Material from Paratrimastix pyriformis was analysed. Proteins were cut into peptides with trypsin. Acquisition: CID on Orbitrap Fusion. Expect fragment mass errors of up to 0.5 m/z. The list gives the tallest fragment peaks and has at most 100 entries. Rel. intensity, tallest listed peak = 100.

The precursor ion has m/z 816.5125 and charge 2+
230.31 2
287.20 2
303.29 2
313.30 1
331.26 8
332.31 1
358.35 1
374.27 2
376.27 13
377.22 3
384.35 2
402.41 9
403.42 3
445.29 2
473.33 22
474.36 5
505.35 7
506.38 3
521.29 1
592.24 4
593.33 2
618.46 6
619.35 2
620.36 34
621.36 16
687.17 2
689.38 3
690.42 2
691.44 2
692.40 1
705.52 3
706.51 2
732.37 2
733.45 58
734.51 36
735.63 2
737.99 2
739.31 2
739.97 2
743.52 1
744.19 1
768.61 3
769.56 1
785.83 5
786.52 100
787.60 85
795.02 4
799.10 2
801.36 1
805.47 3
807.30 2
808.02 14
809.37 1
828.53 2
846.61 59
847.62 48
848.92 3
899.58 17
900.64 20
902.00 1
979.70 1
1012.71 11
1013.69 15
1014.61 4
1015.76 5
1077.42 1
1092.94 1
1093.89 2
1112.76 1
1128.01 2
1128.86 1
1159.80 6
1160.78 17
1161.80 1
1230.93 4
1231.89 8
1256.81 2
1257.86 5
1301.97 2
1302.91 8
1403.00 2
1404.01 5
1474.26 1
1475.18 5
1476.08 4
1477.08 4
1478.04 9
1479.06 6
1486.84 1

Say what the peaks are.
376.27 y1, 505.35 y2, 618.46 y3, 689.38 y4, 786.52 y5, 899.58 y6, 1012.71 y7, 1159.80 y8, 1230.93 y9, 331.26 b1, 402.41 b2, 473.33 b3, 620.36 b4, 733.45 b5, 846.61 b6, 1014.61 b8, 1256.81 b10, 768.61 y5-H2O, 303.29 a1, 445.29 a3, 705.52 a5, 377.22 y1 M+1, 403.42 b2 M+1, 474.36 b3 M+1, 506.38 y2 M+1, 619.35 y3 M+1, 621.36 b4 M+1

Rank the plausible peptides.
[TMT6plex]-TAAFLIPALEK[TMT6plex]
How sure: almost certain

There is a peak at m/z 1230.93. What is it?
mz=1230.93; ion=y9; description=the last 9 residues (AFLIPALEK), charge 1+

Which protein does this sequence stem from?
DEAD-box ATP-dependent RNA helicase 6 (PAPYR_4172, A0ABQ8UKN7), residues 146 to 156.

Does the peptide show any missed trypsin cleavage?
Count: 0.